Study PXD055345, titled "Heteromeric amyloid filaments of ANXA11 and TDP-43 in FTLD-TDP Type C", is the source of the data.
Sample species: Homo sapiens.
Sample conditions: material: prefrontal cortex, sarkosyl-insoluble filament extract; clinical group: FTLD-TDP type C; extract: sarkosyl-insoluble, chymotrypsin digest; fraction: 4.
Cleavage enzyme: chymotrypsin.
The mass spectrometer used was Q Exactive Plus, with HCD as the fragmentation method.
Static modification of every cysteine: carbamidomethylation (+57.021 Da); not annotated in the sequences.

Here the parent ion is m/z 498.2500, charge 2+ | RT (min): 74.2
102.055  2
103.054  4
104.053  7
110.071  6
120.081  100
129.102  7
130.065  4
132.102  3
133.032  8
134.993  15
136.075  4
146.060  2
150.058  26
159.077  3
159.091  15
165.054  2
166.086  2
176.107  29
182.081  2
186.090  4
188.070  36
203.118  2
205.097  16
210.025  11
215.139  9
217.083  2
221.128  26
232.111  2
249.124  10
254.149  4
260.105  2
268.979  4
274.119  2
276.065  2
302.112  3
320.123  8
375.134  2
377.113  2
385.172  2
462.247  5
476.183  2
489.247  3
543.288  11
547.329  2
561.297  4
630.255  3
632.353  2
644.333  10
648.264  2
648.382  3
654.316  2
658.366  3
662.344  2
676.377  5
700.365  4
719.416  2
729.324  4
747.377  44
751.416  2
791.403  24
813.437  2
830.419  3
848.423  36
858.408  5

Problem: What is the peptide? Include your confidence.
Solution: FTGRLTDW (confident, 99%)

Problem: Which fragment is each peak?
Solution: 120.081 imm(F) | 159.077 internal TG | 159.091 imm(W) | 205.097 y1 | 215.139 internal LT | 217.083 internal TD | 221.128 a2 | 249.124 b2 | 302.112 y2-H2O | 320.123 y2 | 462.247 b4 | 489.247 precursor-H2O++ | 648.382 a6 | 658.366 b6-H2O | 676.377 b6 | 747.377 y6 | 791.403 b7 | 830.419 y7-H2O | 848.423 y7

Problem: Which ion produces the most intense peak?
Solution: For m/z 120.081, the assignment is imm(F): the immonium ion of phenylalanine.

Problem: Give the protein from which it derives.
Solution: Antigen peptide transporter 1 (TAP1, Q03518), residues 207 to 214.

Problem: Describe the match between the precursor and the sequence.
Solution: The m/z should be 498.2509 in theory, so the error is -1.8 ppm.

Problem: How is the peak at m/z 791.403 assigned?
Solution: The peak at m/z 791.403 is the ion b7, which here means the first 7 residues (FTGRLTD), charge 1+.